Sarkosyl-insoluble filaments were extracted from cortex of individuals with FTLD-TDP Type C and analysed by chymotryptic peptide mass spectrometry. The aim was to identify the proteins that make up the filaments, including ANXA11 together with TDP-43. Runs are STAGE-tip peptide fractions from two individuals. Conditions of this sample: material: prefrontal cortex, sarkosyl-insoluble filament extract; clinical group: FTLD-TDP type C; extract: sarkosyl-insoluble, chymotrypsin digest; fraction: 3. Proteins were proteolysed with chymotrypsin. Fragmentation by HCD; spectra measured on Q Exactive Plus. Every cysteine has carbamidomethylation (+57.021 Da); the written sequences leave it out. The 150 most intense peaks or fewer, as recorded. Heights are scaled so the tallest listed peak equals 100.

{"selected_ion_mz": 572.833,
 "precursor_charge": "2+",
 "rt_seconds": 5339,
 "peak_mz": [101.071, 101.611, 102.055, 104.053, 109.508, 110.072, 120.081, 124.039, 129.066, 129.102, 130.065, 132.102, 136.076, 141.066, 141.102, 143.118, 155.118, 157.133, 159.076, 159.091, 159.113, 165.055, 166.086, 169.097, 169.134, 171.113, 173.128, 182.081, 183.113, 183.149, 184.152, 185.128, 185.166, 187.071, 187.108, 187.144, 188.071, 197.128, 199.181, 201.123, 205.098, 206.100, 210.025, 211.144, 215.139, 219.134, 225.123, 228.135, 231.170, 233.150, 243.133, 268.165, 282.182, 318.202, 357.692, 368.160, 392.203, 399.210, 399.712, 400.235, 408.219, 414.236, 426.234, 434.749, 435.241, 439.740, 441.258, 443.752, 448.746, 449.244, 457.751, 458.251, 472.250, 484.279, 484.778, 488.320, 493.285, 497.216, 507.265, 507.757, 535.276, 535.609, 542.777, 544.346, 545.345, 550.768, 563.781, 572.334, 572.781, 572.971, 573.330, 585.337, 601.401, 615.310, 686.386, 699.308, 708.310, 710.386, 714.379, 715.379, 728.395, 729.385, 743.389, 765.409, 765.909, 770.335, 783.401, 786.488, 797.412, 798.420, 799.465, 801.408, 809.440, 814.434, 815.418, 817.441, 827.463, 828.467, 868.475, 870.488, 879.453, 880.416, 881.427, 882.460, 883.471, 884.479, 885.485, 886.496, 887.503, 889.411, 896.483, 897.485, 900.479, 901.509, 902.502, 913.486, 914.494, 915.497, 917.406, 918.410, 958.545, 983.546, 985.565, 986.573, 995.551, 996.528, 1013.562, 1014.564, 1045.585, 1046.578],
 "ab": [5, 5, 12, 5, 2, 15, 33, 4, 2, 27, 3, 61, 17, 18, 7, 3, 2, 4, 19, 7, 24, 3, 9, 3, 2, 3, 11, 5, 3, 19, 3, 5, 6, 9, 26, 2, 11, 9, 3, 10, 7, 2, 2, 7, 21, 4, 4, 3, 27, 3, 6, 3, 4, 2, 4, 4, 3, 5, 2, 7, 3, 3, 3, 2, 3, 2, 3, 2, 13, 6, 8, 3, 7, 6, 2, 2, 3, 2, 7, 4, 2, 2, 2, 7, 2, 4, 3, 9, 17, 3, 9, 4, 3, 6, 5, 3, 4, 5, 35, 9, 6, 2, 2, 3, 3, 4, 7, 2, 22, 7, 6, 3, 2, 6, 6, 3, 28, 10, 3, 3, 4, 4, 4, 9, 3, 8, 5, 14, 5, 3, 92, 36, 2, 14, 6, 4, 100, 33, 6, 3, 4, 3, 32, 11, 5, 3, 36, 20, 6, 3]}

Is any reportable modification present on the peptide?
No, none to report.

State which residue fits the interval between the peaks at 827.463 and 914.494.
Observed 87.031, residue mass 87.032, matched to serine (S).

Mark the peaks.
102.055 [imm(E)], 132.102 [y1], 159.113 [a2], 169.097 [b2-18], 173.128 [internal LS-28], 183.113 [internal LS-18], 187.108 [b2], 201.123 [internal LS], 215.139 [internal LE-28], 225.123 [internal LE-18], 231.170 [y2], 243.133 [internal LE], 318.202 [y3], 357.692 [b6^2], 414.236 [b7^2], 448.746 [b8-18^2], 449.244 [b8-18^2+i], 457.751 [b8^2], 458.251 [b8^2+i], 472.250 [b4], 585.337 [b5], 686.386 [a6], 714.379 [b6], 715.379 [b6+i], 799.465 [a7], 827.463 [b7], 828.467 [b7+i], 886.496 [a8], 887.503 [a8+i], 896.483 [b8-18], 897.485 [b8-18+i], 914.494 [b8], 915.497 [b8+i], 985.565 [a9], 986.573 [a9+i], 995.551 [b9-18], 996.528 [b9-17], 1013.562 [b9], 1014.564 [b9+i], 1045.585 [y9]

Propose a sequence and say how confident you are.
{"VSERLELSVL": "99%"}

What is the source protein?
Ubiquitin thioesterase OTUB1 (OTUB1, Q96FW1), residues 48 to 57.